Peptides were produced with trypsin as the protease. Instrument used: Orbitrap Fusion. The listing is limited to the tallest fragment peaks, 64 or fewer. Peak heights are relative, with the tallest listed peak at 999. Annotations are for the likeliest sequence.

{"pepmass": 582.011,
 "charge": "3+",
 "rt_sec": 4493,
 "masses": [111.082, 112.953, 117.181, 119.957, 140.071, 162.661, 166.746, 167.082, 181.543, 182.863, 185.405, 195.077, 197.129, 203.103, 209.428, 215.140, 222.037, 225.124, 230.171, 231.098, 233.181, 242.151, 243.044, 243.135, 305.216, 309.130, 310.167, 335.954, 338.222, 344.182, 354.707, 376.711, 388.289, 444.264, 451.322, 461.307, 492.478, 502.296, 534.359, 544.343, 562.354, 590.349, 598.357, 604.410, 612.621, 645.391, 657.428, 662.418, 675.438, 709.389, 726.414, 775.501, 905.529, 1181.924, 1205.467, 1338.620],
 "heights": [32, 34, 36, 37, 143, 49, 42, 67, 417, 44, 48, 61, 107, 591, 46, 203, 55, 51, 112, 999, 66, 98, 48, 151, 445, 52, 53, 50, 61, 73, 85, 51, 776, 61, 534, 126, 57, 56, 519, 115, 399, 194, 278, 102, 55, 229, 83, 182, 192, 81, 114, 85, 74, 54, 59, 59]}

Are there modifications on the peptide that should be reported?
Yes, a TMTpro tag on K5, oxidation on M8 and a TMTpro tag on K9.

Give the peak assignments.
451.322 is y1; 598.357 is y2; 726.414 is y3; 231.098 is b2; 344.182 is b3; 905.529 is b5; 534.359 is y2-CH4SO; 662.418 is y3-CH4SO; 709.389 is y3-NH3; 775.501 is y4-CH4SO; 444.264 is b5-H2O(2+); 203.103 is a2; 657.428 is internal IEK[TMTpro]-H2O; 675.438 is internal IEK[TMTpro]; 305.216 is cleaved tag

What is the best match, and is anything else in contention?
TEIEK[TMTpro]LQM[Oxidation]K[TMTpro]
Assignment confidence: secure, 99%

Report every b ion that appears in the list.
b2, b3 and b5.